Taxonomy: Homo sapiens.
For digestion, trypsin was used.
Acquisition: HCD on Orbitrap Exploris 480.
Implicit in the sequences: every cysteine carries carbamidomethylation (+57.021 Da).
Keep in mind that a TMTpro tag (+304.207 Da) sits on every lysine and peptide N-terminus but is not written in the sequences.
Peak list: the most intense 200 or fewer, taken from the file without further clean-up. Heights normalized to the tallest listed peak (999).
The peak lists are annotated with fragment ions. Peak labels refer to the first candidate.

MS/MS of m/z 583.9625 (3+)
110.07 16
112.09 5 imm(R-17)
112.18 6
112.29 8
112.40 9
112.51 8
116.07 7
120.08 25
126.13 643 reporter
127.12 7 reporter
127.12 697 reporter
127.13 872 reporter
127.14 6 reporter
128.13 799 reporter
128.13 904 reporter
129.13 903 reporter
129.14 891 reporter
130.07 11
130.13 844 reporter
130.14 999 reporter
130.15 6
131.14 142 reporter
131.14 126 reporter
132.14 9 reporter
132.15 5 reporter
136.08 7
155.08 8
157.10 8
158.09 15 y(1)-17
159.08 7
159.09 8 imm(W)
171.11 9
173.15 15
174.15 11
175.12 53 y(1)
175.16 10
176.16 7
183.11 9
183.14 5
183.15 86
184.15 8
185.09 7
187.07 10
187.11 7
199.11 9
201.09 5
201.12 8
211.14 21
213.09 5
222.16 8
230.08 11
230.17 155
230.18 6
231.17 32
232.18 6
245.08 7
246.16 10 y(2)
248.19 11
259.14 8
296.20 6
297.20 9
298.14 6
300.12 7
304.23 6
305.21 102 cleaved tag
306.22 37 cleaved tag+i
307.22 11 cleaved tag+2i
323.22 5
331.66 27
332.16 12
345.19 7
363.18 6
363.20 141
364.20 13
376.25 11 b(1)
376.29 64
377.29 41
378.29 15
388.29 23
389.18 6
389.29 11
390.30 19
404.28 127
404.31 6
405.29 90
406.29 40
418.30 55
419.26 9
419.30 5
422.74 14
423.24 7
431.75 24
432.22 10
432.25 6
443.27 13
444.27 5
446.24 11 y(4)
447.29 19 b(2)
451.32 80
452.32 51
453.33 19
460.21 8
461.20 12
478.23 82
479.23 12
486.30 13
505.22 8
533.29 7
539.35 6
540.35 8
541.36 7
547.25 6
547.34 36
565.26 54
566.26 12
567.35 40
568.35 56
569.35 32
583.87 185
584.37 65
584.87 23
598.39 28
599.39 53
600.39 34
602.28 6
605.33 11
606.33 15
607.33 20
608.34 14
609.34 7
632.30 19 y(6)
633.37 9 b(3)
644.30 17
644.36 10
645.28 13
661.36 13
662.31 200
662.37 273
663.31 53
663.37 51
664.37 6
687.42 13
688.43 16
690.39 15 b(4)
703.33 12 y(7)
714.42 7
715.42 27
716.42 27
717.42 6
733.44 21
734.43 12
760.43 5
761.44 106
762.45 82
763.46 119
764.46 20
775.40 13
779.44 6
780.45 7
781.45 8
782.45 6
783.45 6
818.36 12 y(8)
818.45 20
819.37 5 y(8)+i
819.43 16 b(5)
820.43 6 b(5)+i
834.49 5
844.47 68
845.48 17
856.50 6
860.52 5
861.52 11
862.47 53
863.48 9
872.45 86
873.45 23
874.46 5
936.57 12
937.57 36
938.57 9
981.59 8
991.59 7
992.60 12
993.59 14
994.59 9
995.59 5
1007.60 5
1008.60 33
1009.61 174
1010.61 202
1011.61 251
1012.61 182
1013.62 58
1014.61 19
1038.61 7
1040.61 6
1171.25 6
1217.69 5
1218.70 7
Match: AAWGELDAGEAEAR
Match confidence: 0.90
Other contenders: nothing close
PTMs: only the fixed ones
Theoretical neutral mass: 1748.8654 Da
Precursor error: +0.1 ppm
Share of listed intensity explained: 62%
From protein: Growth/differentiation factor 6 (GDF6, Q6KF10)
Position in protein: 235-248
Precursor neutral mass: 1748.866 Da
Order taken from the database: G9-E10, A11-E12